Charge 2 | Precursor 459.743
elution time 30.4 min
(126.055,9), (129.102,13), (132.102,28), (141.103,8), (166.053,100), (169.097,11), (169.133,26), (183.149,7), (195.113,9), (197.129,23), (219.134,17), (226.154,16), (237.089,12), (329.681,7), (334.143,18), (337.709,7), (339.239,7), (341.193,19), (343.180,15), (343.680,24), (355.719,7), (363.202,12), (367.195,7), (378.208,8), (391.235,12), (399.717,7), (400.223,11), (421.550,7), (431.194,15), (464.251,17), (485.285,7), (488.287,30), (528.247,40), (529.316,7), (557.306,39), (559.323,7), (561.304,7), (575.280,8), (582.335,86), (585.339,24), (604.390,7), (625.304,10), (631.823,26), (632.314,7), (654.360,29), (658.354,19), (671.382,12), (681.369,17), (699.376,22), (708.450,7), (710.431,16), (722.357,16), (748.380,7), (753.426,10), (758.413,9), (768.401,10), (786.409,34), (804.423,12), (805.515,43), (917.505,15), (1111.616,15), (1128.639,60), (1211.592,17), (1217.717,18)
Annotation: 166.053 [y1]; 237.089 [y2]; 334.143 [y3]; 431.194 [y4]; 528.247 [y5]; 625.304 [y6]; 722.357 [y7]; 197.129 [b2]; 391.235 [b4]; 488.287 [b5]; 585.339 [b6]; 753.426 [b8]; 367.195 [y4-CH4SO]; 464.251 [y5-CH4SO]; 561.304 [y6-CH4SO]; 658.354 [y7-CH4SO]; 169.133 [a2]; 363.202 [internal PPPA]; 557.306 [internal PPPPPA]
Assignment: VPPPPPPAM(+15.99) [secure, 99%]
Modified residues: oxidation on M9
Molecular formula: C43H67N9O11S
Calculated mass: 917.4681 Da
Order not shown by the fragments: V1-P2

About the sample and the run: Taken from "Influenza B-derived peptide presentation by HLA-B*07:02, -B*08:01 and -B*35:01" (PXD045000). The sample material stems from Homo sapiens. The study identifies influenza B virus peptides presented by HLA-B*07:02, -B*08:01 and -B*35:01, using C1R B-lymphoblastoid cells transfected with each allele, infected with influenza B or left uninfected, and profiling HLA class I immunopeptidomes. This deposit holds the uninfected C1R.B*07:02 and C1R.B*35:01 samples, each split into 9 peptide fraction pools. The peptides went into the measurement without being digested by a protease. The instrument in this experiment was Q Exactive.